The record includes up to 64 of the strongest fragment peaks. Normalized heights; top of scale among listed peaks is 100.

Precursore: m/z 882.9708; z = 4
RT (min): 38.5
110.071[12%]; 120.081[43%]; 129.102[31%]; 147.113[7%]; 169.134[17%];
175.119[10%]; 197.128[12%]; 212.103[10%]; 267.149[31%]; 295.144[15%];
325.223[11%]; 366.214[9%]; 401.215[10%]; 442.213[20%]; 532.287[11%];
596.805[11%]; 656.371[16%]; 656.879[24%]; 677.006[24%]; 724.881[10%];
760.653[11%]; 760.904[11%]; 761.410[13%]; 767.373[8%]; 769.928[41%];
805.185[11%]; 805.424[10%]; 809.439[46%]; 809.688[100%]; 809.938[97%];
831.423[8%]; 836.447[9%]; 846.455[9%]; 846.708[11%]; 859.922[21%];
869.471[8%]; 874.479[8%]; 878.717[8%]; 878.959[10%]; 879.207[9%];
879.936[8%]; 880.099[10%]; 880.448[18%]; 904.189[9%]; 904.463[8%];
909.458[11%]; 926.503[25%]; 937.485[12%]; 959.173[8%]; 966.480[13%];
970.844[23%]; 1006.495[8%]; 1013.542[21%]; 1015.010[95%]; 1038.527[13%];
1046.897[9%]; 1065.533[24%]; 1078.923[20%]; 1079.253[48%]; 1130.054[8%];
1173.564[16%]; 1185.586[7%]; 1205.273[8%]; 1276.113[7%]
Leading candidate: FFPVKTTSDLFLLRSDAIAVDEHGNVALAPER - 90%
Mods: none; Formula: C160H250N42O48; Theoretical neutral mass: 3527.8413 Da; Precursor error: +3.6 ppm; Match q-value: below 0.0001; Source protein: UTP--glucose-1-phosphate uridylyltransferase (Amuc_1741, B2UMK3); Order not shown by the fragments: P3-V4, T6-D16, A17-D21, N25-V26, A27-A29, P30-E31
Fragment assignments: 110.071 imm H; 120.081 imm F; 175.119 y1+; 267.149 a2+; 295.144 b2+; 325.223 internal PVK; 401.215 y3+; 532.287 y10++; 596.805 y11++; 656.371 y6+; 809.439 y30++++; 809.688 y30++++ isotope; 809.938 y30++++ 2nd isotope; 831.423 y16++; 869.471 y8+; 878.717 prec-NH3++++; 879.936 y17-H2O++; 880.448 y17-NH3++; 926.503 y9+; 970.844 y27+++; 1006.495 b9-NH3+; 1013.542 y28+++; 1078.923 y30+++; 1079.253 y30+++ isotope

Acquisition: Organism of origin: Akkermansia muciniphila ATCC BAA-835. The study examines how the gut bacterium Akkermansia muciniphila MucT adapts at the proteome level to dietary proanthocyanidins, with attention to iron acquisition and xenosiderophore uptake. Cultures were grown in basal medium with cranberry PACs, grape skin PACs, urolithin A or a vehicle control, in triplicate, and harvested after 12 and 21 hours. The sample: strain: MucT (ATCC BAA-835); material: cells; medium: basal medium; treatment: vehicle control; time: 12 h. The proteins underwent trypsin digestion. For these measurements the instrument was Orbitrap Exploris 480 and fragmentation was done by HCD.